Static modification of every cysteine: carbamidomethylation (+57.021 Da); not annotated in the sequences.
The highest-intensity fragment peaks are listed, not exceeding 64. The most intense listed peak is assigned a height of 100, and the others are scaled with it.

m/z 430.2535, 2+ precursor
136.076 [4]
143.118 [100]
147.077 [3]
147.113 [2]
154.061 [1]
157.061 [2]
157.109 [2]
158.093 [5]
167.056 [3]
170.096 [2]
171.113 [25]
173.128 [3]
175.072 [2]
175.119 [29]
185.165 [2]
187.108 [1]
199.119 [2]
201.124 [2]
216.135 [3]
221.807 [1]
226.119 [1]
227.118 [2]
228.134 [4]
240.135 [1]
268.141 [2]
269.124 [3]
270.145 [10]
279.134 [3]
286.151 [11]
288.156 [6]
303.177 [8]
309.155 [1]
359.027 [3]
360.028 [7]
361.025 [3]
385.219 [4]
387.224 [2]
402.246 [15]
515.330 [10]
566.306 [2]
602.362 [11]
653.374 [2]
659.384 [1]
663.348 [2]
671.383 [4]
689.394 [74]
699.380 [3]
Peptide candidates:
#1 AVSSLVQR	0.99
Modified residues: none; Molecular formula: C36H66N12O12; Precursor mass error: +0.2 ppm; Intensity explained: 85%; Order taken from the database: A1-V2
Marked peaks: a(2) = 143.12 | SS-28 internal = 147.08 | SS-18 internal = 157.06 | y(1)-18 = 157.11 | y(1)-17 = 158.09 | b(2) = 171.11 | SL-28 internal = 173.13 | SS internal = 175.07 | y(1) = 175.12 | VS internal = 187.11 | SL internal = 201.12 | VQ internal = 228.13 | b(3)-18 = 240.14 | SSL-18 internal = 270.15 | y(2)-17 = 286.15 | SSL internal = 288.16 | y(2) = 303.18 | y(3)-17 = 385.22 | VSSL internal = 387.22 | y(3) = 402.25 | y(4) = 515.33 | y(5) = 602.36 | y(6)-18 = 671.38 | y(6) = 689.39

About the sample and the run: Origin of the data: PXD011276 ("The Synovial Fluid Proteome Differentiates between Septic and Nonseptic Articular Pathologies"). Species: Equus caballus. Sample conditions: material: synovial fluid; health: osteochondrosis; extract: ProteoMiner low-abundance protein enrichment, on-bead tryptic digest. The digest was prepared with trypsin. Mass spectrometer: Q Exactive.